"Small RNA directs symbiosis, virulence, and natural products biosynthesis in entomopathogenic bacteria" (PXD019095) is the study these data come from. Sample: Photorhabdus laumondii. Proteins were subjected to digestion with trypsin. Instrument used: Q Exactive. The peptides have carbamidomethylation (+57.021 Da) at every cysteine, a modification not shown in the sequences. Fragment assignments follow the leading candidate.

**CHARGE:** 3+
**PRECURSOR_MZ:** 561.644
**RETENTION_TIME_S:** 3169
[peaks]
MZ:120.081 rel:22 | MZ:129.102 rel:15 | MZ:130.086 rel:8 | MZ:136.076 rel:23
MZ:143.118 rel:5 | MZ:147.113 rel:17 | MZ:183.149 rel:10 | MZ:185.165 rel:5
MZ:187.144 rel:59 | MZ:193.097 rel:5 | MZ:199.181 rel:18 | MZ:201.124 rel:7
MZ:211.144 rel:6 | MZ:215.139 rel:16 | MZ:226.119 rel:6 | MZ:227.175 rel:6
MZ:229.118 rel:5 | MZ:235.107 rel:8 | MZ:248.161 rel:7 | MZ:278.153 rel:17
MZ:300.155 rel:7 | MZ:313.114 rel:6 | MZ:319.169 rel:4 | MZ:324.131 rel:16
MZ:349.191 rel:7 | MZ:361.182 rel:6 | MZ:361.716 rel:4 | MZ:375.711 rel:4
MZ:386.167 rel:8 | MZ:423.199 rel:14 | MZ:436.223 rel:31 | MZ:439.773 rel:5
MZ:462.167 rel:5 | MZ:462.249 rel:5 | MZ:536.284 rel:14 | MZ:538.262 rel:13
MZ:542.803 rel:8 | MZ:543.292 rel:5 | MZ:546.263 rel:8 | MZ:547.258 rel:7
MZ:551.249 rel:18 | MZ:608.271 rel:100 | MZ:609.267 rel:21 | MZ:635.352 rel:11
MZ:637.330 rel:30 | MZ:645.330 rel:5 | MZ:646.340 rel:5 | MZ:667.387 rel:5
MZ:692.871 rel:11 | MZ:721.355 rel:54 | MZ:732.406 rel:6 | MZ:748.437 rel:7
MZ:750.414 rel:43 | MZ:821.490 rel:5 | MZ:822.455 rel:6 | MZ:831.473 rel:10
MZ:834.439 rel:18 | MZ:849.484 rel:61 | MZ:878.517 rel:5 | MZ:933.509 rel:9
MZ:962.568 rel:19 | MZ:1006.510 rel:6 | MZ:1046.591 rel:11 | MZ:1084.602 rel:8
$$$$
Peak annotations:
608.271  y6
849.484  b8
187.144  a2
721.355  y7
750.414  b7
436.223  y4
637.330  b6
609.267  y6+i
962.568  b9
834.439  y8
551.249  y5
199.181  int. II-CO
278.153  y2
147.113  y1
324.131  int. ADH
215.139  b2
129.102  y1-H2O
423.199  int. ADHV
538.262  b5
1046.591  y10
831.473  b8-H2O
933.509  y9
130.086  y1-NH3
349.191  y3
300.155  int. IAD
227.175  int. II
732.406  b7-H2O
361.182  y7^2
821.490  a8
319.169  b6^2
375.711  b7^2
Peptide candidates: {"TIADHVLVIIGN[Deamidated]SAMK": "firm"}
Modified residues: deamidation on N12; Formula: C74H127N19O23S; Calculated mass: 1681.9073 Da; Share of listed intensity explained: 72%; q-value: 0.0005